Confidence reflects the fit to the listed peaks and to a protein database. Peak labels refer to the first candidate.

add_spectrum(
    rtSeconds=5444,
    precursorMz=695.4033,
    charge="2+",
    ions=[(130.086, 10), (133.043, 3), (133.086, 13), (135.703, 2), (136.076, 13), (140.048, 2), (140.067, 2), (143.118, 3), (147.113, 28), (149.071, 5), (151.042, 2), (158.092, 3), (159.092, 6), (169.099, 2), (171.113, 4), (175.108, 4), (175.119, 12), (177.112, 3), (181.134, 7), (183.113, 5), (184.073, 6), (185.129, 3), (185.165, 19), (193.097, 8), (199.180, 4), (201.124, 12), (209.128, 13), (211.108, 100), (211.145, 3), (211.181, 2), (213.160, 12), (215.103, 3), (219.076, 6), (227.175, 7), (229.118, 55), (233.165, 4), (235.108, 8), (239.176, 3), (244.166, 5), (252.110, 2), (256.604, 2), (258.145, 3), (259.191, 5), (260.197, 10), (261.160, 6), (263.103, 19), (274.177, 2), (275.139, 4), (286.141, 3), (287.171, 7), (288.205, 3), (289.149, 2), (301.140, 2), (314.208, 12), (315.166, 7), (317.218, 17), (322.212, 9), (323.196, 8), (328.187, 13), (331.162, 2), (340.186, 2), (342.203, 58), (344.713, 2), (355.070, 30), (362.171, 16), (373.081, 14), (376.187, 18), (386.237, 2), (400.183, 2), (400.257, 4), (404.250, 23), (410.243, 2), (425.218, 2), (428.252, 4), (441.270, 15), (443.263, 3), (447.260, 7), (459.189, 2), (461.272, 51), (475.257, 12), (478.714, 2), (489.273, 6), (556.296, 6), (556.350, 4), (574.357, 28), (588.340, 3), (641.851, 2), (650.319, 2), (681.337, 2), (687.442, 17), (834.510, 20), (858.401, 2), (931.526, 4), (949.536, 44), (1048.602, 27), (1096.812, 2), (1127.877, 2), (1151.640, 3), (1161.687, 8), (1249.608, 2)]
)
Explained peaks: y1 +K (147.113), y2 +L (260.197), y3 +G (317.218), y4 +S (404.250), y5 +G (461.272), y6 +I (574.357), y7 +L (687.442), y8 +F (834.510), y9 +D (949.536), y10 +V (1048.602), y11 +L (1161.687), b2 +[Acetyl]-SV (229.118), b3 +L (342.203), b4 +V (441.270), b5 +D (556.296), y1-NH3 (130.086), y4-H2O (386.237), y5-H2O (443.263), y6-H2O (556.350), y9-H2O (931.526), b2-H2O (211.108), a2 (201.124), a3 (314.208), int. IG-CO (143.118), int. IG (171.113), int. VL-CO (185.165), int. LI-CO (199.180), int. VL (213.160), int. VD (215.103), int. LI (227.175), int. FL-CO (233.165), int. DF-CO (235.108), int. IGS (258.145), int. FL (261.160), int. DF (263.103), int. IGSG (315.166), int. LVD (328.187), int. VDF (362.171), int. DFL (376.187), int. LVDF (475.257), int. DFLI (489.273)
Proposed peptides:
- [Acetyl]-SVLVDFLIGSGLK - confident
PTMs: acetylation on the N-terminus | Precursor mass error: +0.4 ppm | Species: Homo sapiens | Observed mass: 1388.792 Da

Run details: The sample was taken from Homo sapiens. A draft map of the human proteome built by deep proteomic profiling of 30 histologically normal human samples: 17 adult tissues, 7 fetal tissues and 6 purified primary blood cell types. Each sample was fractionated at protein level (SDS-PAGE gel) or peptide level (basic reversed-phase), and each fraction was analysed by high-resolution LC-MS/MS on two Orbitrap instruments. Recorded for this sample: clinical group: histologically normal; time: fetal; material: ovary; extract: SDS-PAGE gel protein fractionation; method: gel fractionation, LTQ Orbitrap Velos; fraction: 11. The proteins underwent trypsin digestion. Dissociation method: HCD.